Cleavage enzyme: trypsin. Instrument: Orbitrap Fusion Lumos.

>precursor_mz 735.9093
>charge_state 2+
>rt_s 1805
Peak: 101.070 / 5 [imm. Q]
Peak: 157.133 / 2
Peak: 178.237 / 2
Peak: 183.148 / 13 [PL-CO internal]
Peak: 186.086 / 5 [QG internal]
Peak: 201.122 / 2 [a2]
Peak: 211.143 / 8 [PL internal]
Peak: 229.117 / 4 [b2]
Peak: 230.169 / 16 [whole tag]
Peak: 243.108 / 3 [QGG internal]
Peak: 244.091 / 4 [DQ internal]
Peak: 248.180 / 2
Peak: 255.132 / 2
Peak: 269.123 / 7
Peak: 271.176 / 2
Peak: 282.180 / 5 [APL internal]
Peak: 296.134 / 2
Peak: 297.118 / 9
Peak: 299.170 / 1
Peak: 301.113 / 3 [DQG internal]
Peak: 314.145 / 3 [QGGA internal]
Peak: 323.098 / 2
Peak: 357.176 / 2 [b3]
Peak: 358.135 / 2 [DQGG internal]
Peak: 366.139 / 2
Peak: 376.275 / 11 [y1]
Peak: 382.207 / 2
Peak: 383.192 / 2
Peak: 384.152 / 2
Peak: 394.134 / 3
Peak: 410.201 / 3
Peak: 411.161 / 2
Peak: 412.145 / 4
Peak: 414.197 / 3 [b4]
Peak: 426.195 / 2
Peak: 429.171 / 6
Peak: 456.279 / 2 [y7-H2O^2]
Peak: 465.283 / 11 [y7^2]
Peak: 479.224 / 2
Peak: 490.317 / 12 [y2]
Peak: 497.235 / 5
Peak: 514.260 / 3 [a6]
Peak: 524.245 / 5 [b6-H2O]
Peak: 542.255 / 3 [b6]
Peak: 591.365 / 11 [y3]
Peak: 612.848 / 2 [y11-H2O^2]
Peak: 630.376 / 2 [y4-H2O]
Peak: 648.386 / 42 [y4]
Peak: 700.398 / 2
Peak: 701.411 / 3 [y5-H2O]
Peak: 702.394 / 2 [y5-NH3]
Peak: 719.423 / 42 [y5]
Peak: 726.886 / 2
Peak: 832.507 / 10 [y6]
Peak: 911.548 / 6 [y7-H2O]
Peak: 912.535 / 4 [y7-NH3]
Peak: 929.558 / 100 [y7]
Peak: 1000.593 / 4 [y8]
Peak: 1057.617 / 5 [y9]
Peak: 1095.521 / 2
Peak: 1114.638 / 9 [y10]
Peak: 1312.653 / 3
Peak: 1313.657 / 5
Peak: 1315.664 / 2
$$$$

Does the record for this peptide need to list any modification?
Yes, this peptide has a TMT 6/10/11-plex tag on K13.

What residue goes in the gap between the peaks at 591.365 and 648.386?
The interval measures 57.021 and matches glycine (G), residue mass 57.021.

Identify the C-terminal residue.
Lysine, i.e. K.

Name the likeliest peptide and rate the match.
1) LDQGGAPLAGTNK[TMT6plex] [near certain, 99%]

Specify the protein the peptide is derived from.
Fructose-bisphosphate aldolase (ALDOB, A0ABI7WN22), residues 137 to 149.